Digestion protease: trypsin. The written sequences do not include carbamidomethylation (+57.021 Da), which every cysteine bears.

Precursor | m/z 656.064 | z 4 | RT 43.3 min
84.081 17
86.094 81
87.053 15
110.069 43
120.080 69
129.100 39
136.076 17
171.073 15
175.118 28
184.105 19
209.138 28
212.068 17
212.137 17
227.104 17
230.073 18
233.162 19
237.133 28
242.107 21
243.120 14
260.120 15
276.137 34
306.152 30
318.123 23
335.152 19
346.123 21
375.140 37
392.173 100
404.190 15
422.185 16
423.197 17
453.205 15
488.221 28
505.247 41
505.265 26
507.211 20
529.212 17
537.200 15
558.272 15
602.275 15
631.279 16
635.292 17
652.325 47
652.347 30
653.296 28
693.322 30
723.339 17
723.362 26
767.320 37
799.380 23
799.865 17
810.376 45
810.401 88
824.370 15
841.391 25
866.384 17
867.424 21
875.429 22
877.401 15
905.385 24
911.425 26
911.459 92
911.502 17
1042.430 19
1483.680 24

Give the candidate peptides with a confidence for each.
M[Oxidation]KTEDFHHVIDNNLTSAFIGCR [99%]

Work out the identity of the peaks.
175.118: y1
335.152: y2
392.173: y3
505.247: y4
652.325: y5
723.362: y6
810.401: y7
911.425: y8
276.137: b2
905.385: b7
1042.430: b8
1483.680: b12
318.123: y2-NH3
375.140: y3-NH3
635.292: y5-NH3
488.221: b4-H2O
841.391: b7-CH4SO
346.123: TED internal
84.081: Imm-K-NH3
86.094: Imm-L/I
110.069: Imm-H
120.080: Imm-F

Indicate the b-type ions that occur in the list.
b2, b7, b8 and b12.

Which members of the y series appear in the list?
y1, y2, y3, y4, y5, y6, y7 and y8.

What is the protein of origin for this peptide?
3-oxoacyl-[acyl-carrier-protein] reductase (B0X56_05405, A0ABD6QWJ9, Helicobacter pylori), residues 102 to 123 (shared; other genes: 11).

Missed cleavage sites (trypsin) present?
Yes; the enzyme missed 1, after K2.